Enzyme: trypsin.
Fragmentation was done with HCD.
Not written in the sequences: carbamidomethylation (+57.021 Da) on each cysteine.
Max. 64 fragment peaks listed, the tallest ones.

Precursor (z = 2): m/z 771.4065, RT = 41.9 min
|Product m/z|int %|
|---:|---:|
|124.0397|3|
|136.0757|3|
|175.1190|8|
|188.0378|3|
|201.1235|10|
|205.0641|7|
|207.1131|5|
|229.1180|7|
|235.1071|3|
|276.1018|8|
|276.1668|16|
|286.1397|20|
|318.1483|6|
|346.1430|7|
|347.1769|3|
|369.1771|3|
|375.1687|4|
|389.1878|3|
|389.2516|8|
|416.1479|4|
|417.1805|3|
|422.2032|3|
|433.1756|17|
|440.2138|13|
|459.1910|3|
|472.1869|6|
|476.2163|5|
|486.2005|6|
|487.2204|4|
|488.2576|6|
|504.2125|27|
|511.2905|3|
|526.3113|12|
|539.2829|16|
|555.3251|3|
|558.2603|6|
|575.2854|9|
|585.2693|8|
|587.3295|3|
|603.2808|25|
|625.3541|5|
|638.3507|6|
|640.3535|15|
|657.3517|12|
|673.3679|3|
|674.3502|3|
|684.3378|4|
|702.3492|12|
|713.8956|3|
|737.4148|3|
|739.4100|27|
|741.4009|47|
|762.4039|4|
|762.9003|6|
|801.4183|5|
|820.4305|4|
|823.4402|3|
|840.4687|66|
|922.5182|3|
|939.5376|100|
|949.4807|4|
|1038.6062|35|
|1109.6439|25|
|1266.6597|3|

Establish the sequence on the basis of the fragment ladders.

The precursor m/z of 771.4065 at charge 2+ translates to a neutral mass of 1540.798 Da.

We read the y series from the C-terminus, starting from water plus a proton (19.018):
y1 175.1190: +156.1012 = R
y2 276.1668: +101.0478 = T
y3 389.2516: +113.0848 = L/I
y4 526.3113: +137.0597 = H
y5 640.3535: +114.0422 = N
y6 741.4009: +101.0474 = T
y7 840.4687: +99.0678 = V
y8 939.5376: +99.0689 = V
y9 1038.6062: +99.0686 = V
y10 1109.6439: +71.0377 = A
The whole peptide (MH+) lies 432.16 above the last y ion, matching an unread stretch

b series from the N-terminal end, starting value H+ (1.007):
b2 229.1180: +228.1107 = a gap consistent with D + L/I, or E + V, or M + P
b3 286.1397: +57.0217 = G
b4 433.1756: +147.0359 = M(+15.99)
b5 504.2125: +71.0369 = A
b6 603.2808: +99.0683 = V
b7 702.3492: +99.0684 = V
b8 801.4183: +99.0691 = V
b(n) 1266.6597: +465.2414 = an unread stretch
Step from the final b ion to the whole peptide (MH+ - H2O): 257.14 = a gap consistent with A + W, or E + K, or R + T

These singly charged ions give only part of the sequence: [228.1107]GM[Oxidation]AVVVTNHLTR. Read L as L or I.

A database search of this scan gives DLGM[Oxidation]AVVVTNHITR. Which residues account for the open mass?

- DL: calculated 228.111, observed 228.1107
Peptide mass: 1540.803 Da (calculated).

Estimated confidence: 99%
Fragment annotation:
mz,ion
175.1190,y1+
201.1235,a2+
205.0641,internal GM[Oxidation]
229.1180,b2+
276.1018,internal GM[Oxidation]A
276.1668,y2+
286.1397,b3+
318.1483,internal LGM[Oxidation]
369.1771,b4-CH4SO+
375.1687,internal GM[Oxidation]AV
389.1878,internal LGM[Oxidation]A
389.2516,y3+
433.1756,b4+
440.2138,b5-CH4SO+
476.2163,a5+
486.2005,b5-H2O+
504.2125,b5+
511.2905,y9-NH3++
526.3113,y4+
539.2829,b6-CH4SO+
555.3251,y10++
575.2854,a6+
585.2693,b6-H2O+
603.2808,b6+
625.3541,y12-CH4SO++
638.3507,b7-CH4SO+
640.3535,y5+
657.3517,y12++
674.3502,a7+
684.3378,b7-H2O+
702.3492,b7+
713.8956,y13++
737.4148,b8-CH4SO+
739.4100,prec-CH4SO++
741.4009,y6+
762.4039,prec-H2O++
762.9003,prec-NH3++
801.4183,b8+
823.4402,y7-NH3+
840.4687,y7+
922.5182,y8-NH3+
939.5376,y8+
1038.6062,y9+
1109.6439,y10+
1266.6597,b12+